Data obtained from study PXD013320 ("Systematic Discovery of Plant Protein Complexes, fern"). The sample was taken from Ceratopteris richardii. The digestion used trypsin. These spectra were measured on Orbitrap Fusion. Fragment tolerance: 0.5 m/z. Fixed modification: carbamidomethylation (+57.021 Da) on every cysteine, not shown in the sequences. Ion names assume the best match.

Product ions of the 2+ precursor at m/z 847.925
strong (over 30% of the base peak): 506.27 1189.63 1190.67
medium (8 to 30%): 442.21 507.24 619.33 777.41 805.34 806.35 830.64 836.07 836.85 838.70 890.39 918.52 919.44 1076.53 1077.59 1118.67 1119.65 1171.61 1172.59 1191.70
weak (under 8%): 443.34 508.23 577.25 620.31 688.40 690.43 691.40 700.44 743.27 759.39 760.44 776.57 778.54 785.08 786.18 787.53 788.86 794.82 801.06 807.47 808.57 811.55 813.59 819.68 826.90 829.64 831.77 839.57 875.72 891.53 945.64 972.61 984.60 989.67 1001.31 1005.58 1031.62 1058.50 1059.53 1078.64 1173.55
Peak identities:
- y5+, 619.33
- y6+ +A, 690.43
- y7+ +D, 805.34
- y8+ +L, 918.52
- y9+ +L, 1031.62
- y10+ +S, 1118.67
- y11+ +A, 1189.63
- b6+, 577.25
- b8+ +SL, 777.41
- b9+ +L, 890.39
- b10+ +D, 1005.58
- b11+ +A, 1076.53
- b8-H2O+, 759.39
- b11-H2O+, 1058.50
- y4+ or b5+, 506.27
- b12-H2O+ or y11-H2O+, 1171.61
- y5+ 13C, 620.31
- b8+ 13C, 778.54
- y7+ 13C, 806.35
- b9+ 13C, 891.53
- y8+ 13C, 919.44
- b11+ 13C, 1077.59
- y10+ 13C, 1119.65
- y11+ 13C, 1190.67
Hits:
- AEAYAASLLDALPSM(ox)R, 99%
PTMs: oxidation on M15
Elemental formula: C73H119N19O25S
Theoretical neutral mass: 1693.8345 Da
Backbone bonds with an ion: 7 of 15
Measured neutral mass: 1693.835 Da
Residues the ladder does not order: A1-A5, L12-R16